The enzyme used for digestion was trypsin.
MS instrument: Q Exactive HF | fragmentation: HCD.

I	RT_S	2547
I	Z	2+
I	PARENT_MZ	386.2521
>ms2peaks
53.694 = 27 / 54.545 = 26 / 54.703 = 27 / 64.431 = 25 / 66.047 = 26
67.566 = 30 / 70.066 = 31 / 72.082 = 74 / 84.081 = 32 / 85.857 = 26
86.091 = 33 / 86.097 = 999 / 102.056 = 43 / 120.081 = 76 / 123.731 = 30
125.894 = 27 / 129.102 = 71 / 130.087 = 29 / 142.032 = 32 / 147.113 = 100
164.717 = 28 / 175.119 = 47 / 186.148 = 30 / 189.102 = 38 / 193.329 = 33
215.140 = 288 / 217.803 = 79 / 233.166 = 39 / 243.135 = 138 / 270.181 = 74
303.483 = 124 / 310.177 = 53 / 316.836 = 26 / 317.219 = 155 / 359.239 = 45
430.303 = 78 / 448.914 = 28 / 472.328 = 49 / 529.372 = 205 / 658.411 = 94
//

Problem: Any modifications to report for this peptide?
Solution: No modification to report.

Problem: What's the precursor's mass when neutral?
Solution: It comes to 770.490 Da, via (m/z − 1.00728) × 2.

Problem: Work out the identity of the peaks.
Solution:
y1: 147.11
y3: 317.22
y4: 430.30
y5: 529.37
y6: 658.41
b2: 243.14
y1-H2O: 129.10
y1-NH3: 130.09
a2: 215.14
internal VIG: 270.18
V immonium: 72.08
K-NH3 immonium: 84.08
L/I immonium: 86.10
E immonium: 102.06

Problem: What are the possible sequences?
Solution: LEVIGLK (98%)

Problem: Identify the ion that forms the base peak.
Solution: Ion: L/I immonium. m/z: 86.097. Corresponds to the immonium ion of leucine or isoleucine.

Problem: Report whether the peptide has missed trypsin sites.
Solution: No missed sites.

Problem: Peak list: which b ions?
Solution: b2.